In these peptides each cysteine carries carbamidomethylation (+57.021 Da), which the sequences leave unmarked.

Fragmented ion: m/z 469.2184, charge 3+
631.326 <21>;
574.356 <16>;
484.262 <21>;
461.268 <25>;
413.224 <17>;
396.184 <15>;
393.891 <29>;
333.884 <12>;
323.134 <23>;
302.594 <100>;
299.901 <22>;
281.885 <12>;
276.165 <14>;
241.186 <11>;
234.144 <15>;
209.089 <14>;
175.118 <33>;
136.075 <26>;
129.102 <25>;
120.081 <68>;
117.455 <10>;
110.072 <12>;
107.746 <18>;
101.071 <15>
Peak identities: 120.081 (imm(F)), 175.118 (y1), 323.134 (b3-NH3), 631.326 (y5), 484.262 (y4), 413.224 (y3), 101.071 (a1), 396.184 (y6++), 276.165 (y2), 209.089 (b2-NH3), 110.072 (imm(H))
Interpretation: QPNFQCFAHTR (0.99)
Chemical formula: C61H88N20O17S; Backbone bonds with an ion: 6 of 10; Protein match: Rieske domain-containing protein (ASPBRDRAFT_43625, A0A1L9UKJ0); Organism: Aspergillus brasiliensis; Order not fixed by the main ion series: Q1-Q5

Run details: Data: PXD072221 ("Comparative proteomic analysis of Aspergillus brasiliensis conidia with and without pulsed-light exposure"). The biological material was derived from Aspergillus brasiliensis CBS 101740. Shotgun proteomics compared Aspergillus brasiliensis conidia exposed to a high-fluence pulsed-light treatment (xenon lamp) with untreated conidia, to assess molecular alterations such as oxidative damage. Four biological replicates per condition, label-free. The sample: strain: CBS 101740; material: conidia; treatment: untreated control; dose: 0 J/cm2. Enzyme: trypsin. Run on Q Exactive HF.